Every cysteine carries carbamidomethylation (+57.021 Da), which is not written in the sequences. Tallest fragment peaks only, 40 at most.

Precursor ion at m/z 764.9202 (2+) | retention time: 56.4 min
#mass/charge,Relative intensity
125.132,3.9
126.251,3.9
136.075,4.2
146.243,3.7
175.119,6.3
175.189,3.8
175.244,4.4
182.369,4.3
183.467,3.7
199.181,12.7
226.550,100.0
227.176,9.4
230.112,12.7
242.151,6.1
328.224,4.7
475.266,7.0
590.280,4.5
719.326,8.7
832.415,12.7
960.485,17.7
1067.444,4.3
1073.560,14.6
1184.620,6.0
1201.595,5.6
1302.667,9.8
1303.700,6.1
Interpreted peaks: 175.119 = y1+ +R, 475.266 = y4+ +QAT, 719.326 = y6+ +ED, 832.415 = y7+ +L, 960.485 = y8+ +Q, 1073.560 = y9+ +L, 1302.667 = y11+ +TQ, 227.176 = b2+ +LL, 328.224 = b3+ +T, 199.181 = a2+, 230.112 = internal TQ, 242.151 = internal QL
Rank 1: LLTQLQLEDQATR
Confidence: confident, 99%
Modifications: none | Molecular formula: C65H113N19O23 | Mass error: +0.1 ppm | Intensity explained: 44% | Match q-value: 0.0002 | Source protein: UBC core domain-containing protein (FOMPIDRAFT_1162518, S8FRB1) | Residues: 873-885 | Neutral mass: 1527.826 Da | Residues whose order the peaks leave open: E8-D9, Q10-T12

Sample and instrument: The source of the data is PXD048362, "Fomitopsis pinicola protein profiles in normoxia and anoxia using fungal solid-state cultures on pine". Species: Fomitopsis pinicola. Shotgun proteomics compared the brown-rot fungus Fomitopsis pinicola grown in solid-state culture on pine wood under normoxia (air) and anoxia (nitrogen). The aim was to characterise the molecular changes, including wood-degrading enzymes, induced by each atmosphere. Protein cleavage by trypsin. Instrument | Orbitrap Exploris 480.